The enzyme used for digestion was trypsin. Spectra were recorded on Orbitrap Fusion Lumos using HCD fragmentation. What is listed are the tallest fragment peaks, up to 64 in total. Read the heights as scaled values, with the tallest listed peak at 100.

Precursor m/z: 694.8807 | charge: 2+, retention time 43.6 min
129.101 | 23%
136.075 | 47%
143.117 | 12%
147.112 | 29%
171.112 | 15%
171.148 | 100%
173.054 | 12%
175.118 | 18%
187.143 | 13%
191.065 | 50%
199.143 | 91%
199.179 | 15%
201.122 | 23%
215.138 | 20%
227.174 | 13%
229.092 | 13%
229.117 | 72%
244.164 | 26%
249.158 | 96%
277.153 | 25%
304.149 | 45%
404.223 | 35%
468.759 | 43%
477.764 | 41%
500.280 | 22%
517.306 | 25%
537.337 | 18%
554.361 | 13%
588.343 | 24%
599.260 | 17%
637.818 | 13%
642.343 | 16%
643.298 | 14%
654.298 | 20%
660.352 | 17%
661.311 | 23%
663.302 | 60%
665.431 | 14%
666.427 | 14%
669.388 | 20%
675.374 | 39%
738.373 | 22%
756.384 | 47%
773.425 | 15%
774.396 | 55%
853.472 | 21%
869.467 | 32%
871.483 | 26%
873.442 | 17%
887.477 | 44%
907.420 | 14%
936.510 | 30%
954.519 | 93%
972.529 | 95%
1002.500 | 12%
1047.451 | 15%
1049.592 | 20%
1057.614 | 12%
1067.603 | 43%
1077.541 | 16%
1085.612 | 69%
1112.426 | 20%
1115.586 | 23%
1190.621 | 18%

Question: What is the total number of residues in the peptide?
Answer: Length: 13 residues.

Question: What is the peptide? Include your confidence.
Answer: VVINKDTTTIIDG, confident, 99%

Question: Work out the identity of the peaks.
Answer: a2 171.148, y2-H2O 173.054, y2 191.065, b2 199.143, y3 304.149, b9-H2O++ 477.764, b5-NH3 537.337, b5 554.361, b6 669.388, b8-H2O 853.472, b8 871.483, b9-H2O 954.519, b9 972.529, a10 1057.614, b10-H2O 1067.603, y10 1077.541, b10 1085.612, y11 1190.621

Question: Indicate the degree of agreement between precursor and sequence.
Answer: The theoretical value, m/z 694.8852, yields a relative error of -6.5 ppm.

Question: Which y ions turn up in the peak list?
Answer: y2, y3, y10 and y11.

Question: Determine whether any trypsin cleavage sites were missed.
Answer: The chain stayed uncut after K5, which makes 1.

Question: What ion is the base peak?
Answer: The m/z 171.148 peak is a2, meaning the first 2 residues (VV), charge 1+, minus CO.